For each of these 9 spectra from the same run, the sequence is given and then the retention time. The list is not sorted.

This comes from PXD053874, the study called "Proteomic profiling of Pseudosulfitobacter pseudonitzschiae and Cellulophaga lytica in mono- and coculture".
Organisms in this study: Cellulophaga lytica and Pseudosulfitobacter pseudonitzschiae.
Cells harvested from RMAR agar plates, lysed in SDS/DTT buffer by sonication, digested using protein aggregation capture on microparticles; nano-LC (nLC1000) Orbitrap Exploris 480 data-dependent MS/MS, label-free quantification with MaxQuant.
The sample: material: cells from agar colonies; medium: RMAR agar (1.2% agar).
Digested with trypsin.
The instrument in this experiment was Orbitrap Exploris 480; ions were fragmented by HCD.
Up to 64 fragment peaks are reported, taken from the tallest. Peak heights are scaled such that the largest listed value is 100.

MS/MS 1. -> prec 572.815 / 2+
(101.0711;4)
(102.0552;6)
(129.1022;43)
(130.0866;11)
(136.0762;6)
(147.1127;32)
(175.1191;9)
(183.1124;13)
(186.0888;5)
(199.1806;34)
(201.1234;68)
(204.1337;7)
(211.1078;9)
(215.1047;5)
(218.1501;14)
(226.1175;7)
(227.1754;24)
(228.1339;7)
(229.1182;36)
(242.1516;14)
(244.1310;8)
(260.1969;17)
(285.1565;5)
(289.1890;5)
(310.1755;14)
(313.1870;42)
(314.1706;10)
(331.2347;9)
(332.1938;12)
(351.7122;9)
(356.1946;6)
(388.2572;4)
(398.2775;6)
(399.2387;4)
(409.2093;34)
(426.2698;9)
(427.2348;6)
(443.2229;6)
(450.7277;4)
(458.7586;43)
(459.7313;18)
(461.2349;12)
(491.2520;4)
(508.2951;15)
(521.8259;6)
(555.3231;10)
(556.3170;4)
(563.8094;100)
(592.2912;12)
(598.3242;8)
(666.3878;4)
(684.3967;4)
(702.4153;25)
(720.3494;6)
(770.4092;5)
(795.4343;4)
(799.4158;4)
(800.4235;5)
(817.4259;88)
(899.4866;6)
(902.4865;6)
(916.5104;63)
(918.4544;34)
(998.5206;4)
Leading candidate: EVVDKLENAK
Reliability: very strong
Explained peaks:
- 102.06: a1
- 129.10: y1-18
- 130.09: y1-17
- 147.11: y1
- 186.09: int NA
- 201.12: a2
- 211.11: b2-18
- 215.10: int VD
- 218.15: y2
- 229.12: b2
- 244.13: int DK
- 310.18: b3-18
- 314.17: int VVD
- 332.19: y3
- 351.71: y6^2+
- 443.22: y4-18
- 458.76: y8^2+
- 461.23: y4
- 491.25: b9-17^2+
- 508.30: y9^2+
- 556.32: y5-18
- 563.81: precursor-18^2+
- 666.39: b6-18
- 684.40: b6
- 702.42: y6
- 795.43: b7-18
- 800.42: y7-17
- 899.49: y8-17
- 916.51: y8
- 998.52: b9
RT: 13.1 min

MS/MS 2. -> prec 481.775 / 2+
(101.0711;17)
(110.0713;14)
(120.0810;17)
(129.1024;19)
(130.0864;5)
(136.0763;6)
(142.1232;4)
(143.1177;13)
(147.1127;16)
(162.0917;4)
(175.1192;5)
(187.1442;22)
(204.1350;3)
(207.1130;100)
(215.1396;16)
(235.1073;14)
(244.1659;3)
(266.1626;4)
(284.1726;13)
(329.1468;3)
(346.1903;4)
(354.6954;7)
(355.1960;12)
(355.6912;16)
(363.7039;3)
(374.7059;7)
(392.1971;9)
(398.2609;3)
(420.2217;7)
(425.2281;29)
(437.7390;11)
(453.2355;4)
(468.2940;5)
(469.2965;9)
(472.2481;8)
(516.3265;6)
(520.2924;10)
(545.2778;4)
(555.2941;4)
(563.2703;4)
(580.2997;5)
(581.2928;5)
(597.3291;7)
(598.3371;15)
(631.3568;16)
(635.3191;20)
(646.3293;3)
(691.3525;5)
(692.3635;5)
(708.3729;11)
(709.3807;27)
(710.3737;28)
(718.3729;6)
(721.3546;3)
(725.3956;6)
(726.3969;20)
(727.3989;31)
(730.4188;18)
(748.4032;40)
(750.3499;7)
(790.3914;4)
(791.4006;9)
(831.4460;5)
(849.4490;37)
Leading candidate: ITLDKGMGK
Reliability: strong
Explained peaks:
- 129.10: y1-18
- 130.09: y1-17
- 147.11: y1
- 187.14: a2
- 204.14: y2
- 215.14: b2
- 374.71: y7^2+
- 392.20: y4
- 425.23: y8^2+
- 520.29: y5
- 635.32: y6
- 748.40: y7
- 831.45: y8-18
- 849.45: y8
RT: 13.6 min

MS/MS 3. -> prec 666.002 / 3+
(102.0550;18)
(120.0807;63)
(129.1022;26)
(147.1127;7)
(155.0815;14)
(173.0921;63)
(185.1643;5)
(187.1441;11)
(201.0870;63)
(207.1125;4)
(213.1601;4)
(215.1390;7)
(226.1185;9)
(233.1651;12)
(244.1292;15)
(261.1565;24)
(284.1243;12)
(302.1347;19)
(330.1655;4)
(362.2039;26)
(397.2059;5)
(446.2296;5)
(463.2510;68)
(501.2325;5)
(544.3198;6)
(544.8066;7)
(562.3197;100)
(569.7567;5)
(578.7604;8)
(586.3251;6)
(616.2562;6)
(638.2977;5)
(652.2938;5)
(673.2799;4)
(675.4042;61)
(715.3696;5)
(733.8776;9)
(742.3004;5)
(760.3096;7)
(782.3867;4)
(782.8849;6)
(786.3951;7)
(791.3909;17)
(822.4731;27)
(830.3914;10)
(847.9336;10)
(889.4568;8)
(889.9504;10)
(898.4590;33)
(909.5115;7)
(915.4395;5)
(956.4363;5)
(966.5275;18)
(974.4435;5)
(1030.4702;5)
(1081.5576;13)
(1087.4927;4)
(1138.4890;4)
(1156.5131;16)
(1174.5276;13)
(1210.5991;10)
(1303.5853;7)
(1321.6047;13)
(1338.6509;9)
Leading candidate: AETIDKQEDGSFIVTTNK
Reliability: very strong
Explained peaks:
- 102.06: imm(E)
- 120.08: imm(F)
- 129.10: y1-18
- 147.11: y1
- 173.09: a2
- 185.16: int IV-28
- 187.14: int TI-28
- 201.09: b2
- 213.16: int IV
- 215.14: int TI
- 244.13: y2-17
- 261.16: y2
- 284.12: b3-18
- 302.13: b3
- 330.17: int TID
- 362.20: y3
- 397.21: b4-18
- 446.23: y4-17
- 463.25: y4
- 501.23: int DKQE
- 562.32: y5
- 578.76: b11-18^2+
- 652.29: b12-18^2+
- 675.40: y6
- 733.88: y13^2+
- 782.39: y14-18^2+
- 782.88: y14-17^2+
- 786.40: b7
- 791.39: y14^2+
- 822.47: y7
- 847.93: y15^2+
- 889.46: y16-18^2+
- 889.95: y16-17^2+
- 898.46: y16^2+
- 909.51: y8
- 915.44: b8
- 966.53: y9
- 1030.47: b9
- 1081.56: y10
- 1087.49: b10
- 1156.51: b11-18
- 1174.53: b11
- 1210.60: y11
- 1303.59: b12-18
- 1321.60: b12
- 1338.65: y12
RT: 21.8 min

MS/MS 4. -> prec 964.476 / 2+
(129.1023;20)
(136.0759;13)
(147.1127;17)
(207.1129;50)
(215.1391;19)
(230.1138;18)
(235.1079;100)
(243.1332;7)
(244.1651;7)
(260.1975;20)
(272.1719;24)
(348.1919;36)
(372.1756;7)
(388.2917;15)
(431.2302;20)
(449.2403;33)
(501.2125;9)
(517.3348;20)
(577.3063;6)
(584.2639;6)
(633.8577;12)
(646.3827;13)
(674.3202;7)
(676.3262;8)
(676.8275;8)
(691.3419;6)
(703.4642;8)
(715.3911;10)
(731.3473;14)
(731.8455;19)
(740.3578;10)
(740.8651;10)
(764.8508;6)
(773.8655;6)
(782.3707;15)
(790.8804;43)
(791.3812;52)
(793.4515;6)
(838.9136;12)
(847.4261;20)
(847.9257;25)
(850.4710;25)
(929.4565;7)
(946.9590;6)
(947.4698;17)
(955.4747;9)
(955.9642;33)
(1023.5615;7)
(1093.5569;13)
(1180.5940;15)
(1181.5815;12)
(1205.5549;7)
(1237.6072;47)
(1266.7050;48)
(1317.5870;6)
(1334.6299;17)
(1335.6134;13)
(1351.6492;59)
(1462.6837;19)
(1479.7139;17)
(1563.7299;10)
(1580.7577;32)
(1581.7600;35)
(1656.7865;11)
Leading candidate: AYITQNGSENGFEEKLK
Reliability: very strong
Explained peaks:
- 129.10: y1-18
- 136.08: imm(Y)
- 147.11: y1
- 207.11: a2
- 215.14: int IT
- 230.11: int TQ
- 235.11: b2
- 260.20: y2
- 348.19: b3
- 388.29: y3
- 431.23: b4-18
- 449.24: b4
- 517.33: y4
- 577.31: b5
- 646.38: y5
- 674.32: b6-17
- 676.33: y12^2+
- 676.83: y12^2+ isotope
- 691.34: b6
- 731.85: y13-17^2+
- 740.36: y13^2+
- 740.87: y13^2+ isotope
- 782.37: y14-17^2+
- 790.88: y14^2+
- 791.38: y14^2+ isotope
- 793.45: y6
- 838.91: y15-17^2+
- 847.43: y15^2+
- 847.93: y15^2+ isotope
- 850.47: y7
- 955.47: precursor-18^2+
- 955.96: precursor-17^2+
- 1093.56: y9
- 1180.59: y10
- 1237.61: y11
- 1334.63: y12-17
- 1351.65: y12
- 1462.68: y13-17
- 1479.71: y13
- 1563.73: y14-17
- 1580.76: y14
- 1581.76: y14 isotope
RT: 23.1 min

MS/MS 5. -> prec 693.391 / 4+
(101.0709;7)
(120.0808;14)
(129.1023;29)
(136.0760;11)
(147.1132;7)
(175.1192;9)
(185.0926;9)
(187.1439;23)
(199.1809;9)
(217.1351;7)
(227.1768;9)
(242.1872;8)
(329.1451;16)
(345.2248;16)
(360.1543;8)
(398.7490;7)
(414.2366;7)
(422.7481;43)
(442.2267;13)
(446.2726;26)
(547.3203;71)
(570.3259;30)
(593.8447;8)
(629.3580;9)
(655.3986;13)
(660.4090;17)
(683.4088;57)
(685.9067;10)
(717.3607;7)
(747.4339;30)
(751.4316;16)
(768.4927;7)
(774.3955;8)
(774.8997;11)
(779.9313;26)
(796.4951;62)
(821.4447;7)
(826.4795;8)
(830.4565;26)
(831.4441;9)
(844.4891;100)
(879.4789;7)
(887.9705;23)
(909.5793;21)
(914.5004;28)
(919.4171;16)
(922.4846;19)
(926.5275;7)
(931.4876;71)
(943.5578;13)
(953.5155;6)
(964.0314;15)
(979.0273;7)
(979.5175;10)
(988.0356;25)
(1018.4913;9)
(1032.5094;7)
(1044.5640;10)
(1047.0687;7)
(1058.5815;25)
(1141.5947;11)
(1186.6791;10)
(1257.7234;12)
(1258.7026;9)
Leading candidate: LKNDVILISDTGMIAKDVPSITTGLR
Reliability: very strong
Explained peaks:
- 175.12: y1
- 185.09: int PS
- 199.18: int IL-28
- 227.18: int IL
- 242.19: b2
- 329.15: int NDV
- 345.22: y3
- 398.75: b7^2+
- 414.24: y8-17^2+
- 422.75: y8^2+
- 442.23: int NDVI
- 446.27: y4
- 547.32: y5
- 570.33: b5
- 593.84: y11^2+
- 629.36: y12^2+
- 660.41: y6
- 683.41: b6
- 685.91: y13^2+
- 747.43: y7
- 751.43: y14^2+
- 779.93: y15^2+
- 796.50: b7
- 821.44: y16-18^2+
- 826.48: y8-18
- 830.46: y16^2+
- 844.49: y8
- 887.97: y17^2+
- 909.58: b8
- 914.50: b17^2+
- 922.48: y18-18^2+
- 926.53: y9-17
- 931.49: y18^2+
- 943.56: y9
- 964.03: b18^2+
- 979.03: y19-18^2+
- 979.52: y19-17^2+
- 988.04: y19^2+
- 1044.56: y20^2+
- 1047.07: b20-18^2+
- 1058.58: y10
- 1186.68: y11
- 1257.72: y12
RT: 38.0 min

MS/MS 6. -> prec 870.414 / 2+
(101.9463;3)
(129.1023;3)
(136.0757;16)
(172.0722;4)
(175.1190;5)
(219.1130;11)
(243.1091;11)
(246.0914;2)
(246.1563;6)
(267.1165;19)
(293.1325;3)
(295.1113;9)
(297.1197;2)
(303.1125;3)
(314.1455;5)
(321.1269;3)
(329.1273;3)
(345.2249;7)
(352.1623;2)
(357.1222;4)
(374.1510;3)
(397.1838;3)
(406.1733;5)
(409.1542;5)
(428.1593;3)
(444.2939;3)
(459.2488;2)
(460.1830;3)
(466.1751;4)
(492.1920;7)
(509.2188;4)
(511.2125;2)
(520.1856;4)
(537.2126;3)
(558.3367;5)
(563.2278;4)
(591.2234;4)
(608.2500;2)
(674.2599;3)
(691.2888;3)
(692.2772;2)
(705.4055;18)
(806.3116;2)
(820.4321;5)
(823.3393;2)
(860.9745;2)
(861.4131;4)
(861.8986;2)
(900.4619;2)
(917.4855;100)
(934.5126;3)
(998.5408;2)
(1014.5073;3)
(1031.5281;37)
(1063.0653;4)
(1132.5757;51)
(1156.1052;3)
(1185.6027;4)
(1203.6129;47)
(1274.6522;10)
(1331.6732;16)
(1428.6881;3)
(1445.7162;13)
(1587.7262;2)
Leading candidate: YMNGAATNPDFNVVAR
Reliability: very strong
Explained peaks:
- 136.08: imm(Y)
- 172.07: int NG
- 175.12: y1
- 243.11: int NGA
- 246.09: int MN
- 246.16: y2
- 267.12: a2
- 295.11: b2
- 303.11: int MNG
- 314.15: int NGAA
- 345.22: y3
- 374.15: int MNGA
- 409.15: b3
- 444.29: y4
- 459.25: y8^2+
- 466.18: b4
- 509.22: a5
- 520.19: b5-17
- 537.21: b5
- 558.34: y5
- 591.22: b6-17
- 608.25: b6
- 691.29: b7-18
- 692.28: b7-17
- 705.41: y6
- 806.31: b8-17
- 820.43: y7
- 823.34: b8
- 861.41: precursor-18^2+
- 861.90: precursor-17^2+
- 900.46: y8-17
- 917.49: y8
- 1014.51: y9-17
- 1031.53: y9
- 1132.58: y10
- 1185.60: y11-18
- 1203.61: y11
- 1274.65: y12
- 1331.67: y13
- 1428.69: y14-17
- 1445.72: y14
RT: 27.3 min

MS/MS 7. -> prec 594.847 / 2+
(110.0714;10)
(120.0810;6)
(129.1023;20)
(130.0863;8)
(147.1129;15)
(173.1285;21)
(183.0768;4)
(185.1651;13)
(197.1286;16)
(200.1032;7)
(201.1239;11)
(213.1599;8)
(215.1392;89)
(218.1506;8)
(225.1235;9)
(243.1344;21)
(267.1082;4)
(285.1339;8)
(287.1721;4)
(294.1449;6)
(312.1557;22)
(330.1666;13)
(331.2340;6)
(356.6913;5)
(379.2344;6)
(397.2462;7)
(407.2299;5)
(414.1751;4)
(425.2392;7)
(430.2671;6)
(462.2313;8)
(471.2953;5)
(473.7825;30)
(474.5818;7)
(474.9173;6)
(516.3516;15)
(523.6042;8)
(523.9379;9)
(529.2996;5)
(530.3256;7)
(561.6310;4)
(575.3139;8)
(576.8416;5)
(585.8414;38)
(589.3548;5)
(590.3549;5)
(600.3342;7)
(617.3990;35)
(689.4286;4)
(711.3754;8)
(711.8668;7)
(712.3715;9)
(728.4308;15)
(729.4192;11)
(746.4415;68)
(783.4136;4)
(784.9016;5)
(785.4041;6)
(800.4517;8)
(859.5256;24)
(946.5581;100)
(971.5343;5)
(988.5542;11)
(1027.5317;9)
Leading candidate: EISIETGKLAK
Reliability: very strong
Explained peaks:
- 129.10: y1-18
- 130.09: y1-17
- 147.11: y1
- 201.12: y2-17
- 215.14: a2
- 218.15: y2
- 225.12: b2-18
- 243.13: b2
- 287.17: int TGK
- 312.16: b3-18
- 330.17: b3
- 331.23: y3
- 425.24: b4-18
- 430.27: y8^2+
- 473.78: y9^2+
- 516.35: y5
- 530.33: y10^2+
- 585.84: precursor-18^2+
- 617.40: y6
- 728.43: y7-18
- 729.42: y7-17
- 746.44: y7
- 859.53: y8
- 946.56: y9
- 971.53: b9
Further peaks fit a co-eluting peptide: VLFHEKPFAHINGSGK (3+), giving b2 213.16, y5 462.23, y6 575.31, y7 712.37, y8 783.41, y10 1027.53
RT: 18.9 min

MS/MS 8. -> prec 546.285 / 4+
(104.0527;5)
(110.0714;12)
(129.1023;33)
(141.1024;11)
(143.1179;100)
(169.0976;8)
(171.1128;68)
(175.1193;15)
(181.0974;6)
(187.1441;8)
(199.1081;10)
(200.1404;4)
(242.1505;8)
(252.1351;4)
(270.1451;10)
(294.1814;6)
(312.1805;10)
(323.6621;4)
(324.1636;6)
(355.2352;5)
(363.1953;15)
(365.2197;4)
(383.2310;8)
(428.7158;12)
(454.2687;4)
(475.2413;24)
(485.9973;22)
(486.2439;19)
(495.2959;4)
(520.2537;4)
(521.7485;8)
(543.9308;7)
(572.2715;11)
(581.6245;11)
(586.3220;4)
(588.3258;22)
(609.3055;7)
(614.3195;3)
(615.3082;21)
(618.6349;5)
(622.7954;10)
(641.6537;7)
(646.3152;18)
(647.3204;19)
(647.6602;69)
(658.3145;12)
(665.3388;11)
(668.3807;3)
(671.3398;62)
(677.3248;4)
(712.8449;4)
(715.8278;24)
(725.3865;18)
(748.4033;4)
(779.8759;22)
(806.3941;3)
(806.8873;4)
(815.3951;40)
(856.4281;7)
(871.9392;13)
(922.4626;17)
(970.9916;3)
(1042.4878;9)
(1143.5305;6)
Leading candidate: AVAPTIAKDATTGEMHLYHR
Reliability: very strong
Explained peaks:
- 104.05: imm(M)
- 110.07: imm(H)
- 141.10: int AP-28
- 143.12: a2
- 169.10: int AP
- 171.11: b2
- 175.12: y1
- 181.10: int PT-18
- 199.11: int PT
- 200.14: int AK
- 242.15: b3
- 252.14: int APT-18
- 270.15: int APT
- 312.18: y2
- 363.20: y5^2+
- 383.23: int APTI
- 428.72: y6^2+
- 475.24: y3
- 486.00: y17^4+
- 486.24: y17^4+ isotope
- 520.25: y13^3+
- 521.75: y8^2+
- 543.93: y14^3+
- 572.27: y9^2+
- 581.62: y15^3+
- 588.33: y4
- 615.31: y16^3+
- 622.80: y10^2+
- 647.66: y17^3+
- 658.31: y11^2+
- 671.34: y18^3+
- 715.83: y12^2+
- 725.39: y5
- 779.88: y13^2+
- 806.39: y14-18^2+
- 806.89: y14-17^2+
- 815.40: y14^2+
- 856.43: y6
- 871.94: y15^2+
- 922.46: y16^2+
- 970.99: y17^2+
- 1042.49: y8
- 1143.53: y9
RT: 22.5 min

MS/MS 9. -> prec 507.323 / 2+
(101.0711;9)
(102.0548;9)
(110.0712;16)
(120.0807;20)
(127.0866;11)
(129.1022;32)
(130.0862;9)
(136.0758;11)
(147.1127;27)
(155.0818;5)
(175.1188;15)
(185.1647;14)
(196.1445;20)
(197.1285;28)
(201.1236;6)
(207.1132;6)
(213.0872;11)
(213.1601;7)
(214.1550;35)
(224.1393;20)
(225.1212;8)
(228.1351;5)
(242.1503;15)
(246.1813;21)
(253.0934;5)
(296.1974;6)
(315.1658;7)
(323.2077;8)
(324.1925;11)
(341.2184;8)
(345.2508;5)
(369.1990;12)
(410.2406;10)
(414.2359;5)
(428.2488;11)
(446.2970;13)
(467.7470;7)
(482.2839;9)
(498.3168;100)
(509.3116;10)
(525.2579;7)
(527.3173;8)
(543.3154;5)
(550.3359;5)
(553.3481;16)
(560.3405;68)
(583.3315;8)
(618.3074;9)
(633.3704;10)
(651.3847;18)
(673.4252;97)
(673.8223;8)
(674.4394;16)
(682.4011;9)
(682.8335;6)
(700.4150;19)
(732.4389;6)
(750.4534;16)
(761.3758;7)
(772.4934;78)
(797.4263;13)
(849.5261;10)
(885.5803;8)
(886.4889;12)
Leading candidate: QLVINTVVK
Reliability: very strong
Explained peaks:
- 101.07: a1
- 129.10: y1-18
- 130.09: y1-17
- 147.11: y1
- 185.16: int LV-28
- 201.12: int TV
- 213.16: int LV
- 214.16: a2
- 224.14: b2-18
- 225.12: b2-17
- 228.14: int IN
- 242.15: b2
- 246.18: y2
- 315.17: int NTV
- 323.21: b3-18
- 324.19: b3-17
- 341.22: b3
- 345.25: y3
- 414.24: int NTVV
- 428.25: int VINT
- 446.30: y4
- 498.32: precursor-18^2+
- 543.32: y5-17
- 550.34: b5-18
- 560.34: y5
- 651.38: b6-18
- 673.43: y6
- 750.45: b7-18
- 772.49: y7
- 849.53: b8-18
- 885.58: y8
RT: 26.0 min